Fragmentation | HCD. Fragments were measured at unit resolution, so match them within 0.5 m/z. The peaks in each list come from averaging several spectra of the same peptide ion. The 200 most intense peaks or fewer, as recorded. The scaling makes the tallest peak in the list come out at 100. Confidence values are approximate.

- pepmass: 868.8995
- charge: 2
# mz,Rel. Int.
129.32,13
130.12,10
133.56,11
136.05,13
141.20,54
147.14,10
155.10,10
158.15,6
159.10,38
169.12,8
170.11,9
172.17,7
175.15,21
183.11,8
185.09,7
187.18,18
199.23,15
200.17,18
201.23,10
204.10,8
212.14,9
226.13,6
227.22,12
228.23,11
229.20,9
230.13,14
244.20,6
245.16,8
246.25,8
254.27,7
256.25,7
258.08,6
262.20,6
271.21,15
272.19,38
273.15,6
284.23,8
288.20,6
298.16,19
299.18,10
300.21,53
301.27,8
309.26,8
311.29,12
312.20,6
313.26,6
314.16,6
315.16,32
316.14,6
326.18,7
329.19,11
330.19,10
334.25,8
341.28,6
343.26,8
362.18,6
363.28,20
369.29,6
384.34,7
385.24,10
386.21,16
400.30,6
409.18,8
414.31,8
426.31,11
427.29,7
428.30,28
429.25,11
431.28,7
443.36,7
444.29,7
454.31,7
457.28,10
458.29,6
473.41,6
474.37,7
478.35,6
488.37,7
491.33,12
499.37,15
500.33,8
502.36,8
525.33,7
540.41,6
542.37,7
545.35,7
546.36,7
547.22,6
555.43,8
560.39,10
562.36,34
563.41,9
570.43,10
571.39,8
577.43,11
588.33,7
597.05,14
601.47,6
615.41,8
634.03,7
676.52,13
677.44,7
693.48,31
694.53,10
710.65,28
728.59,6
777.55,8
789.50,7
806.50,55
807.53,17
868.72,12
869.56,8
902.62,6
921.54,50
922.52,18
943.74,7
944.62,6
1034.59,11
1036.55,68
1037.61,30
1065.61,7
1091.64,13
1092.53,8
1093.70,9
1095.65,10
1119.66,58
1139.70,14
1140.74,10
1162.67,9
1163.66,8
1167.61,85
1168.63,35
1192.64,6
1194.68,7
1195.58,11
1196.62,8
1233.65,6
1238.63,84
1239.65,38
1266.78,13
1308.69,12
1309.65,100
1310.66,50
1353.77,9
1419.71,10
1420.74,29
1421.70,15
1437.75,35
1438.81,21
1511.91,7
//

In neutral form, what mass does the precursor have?
That works out to 1735.784 Da: (m/z − 1.00728) × 2.

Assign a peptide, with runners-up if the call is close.
IWQAAMDDLMAQGMR (confidence 99%)

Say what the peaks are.
  175.15 y1+
  363.28 y3+
  491.33 y4+
  562.36 y5+
  693.48 y6+
  806.50 y7+
  921.54 y8+
  1036.55 y9+
  1167.61 y10+
  1238.63 y11+
  1309.65 y12+
  1437.75 y13+
  300.21 b2+
  428.30 b3+
  499.37 b4+
  570.43 b5+
  158.15 y1-NH3+
  288.20 y2-H2O+
  473.41 y4-H2O+
  474.37 y4-NH3+
  545.35 y5-NH3+
  789.50 y7-NH3+
  1419.71 y13-H2O+
  1420.74 y13-NH3+
  272.19 a2+
  400.30 a3+
  542.37 a5+
  159.10 imm W
  429.25 b3+ isotope
  563.41 y5+ isotope
  694.53 y6+ isotope
  807.53 y7+ isotope
  922.52 y8+ isotope
  1037.61 y9+ isotope
  1168.63 y10+ isotope
  1239.65 y11+ isotope
  1310.66 y12+ isotope
  1421.70 y13-NH3+ isotope
  1438.81 y13+ isotope

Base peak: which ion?
At m/z 1309.65 the ion is y12+, which denotes the last 12 residues (AAMDDLMAQGMR), charge 1+.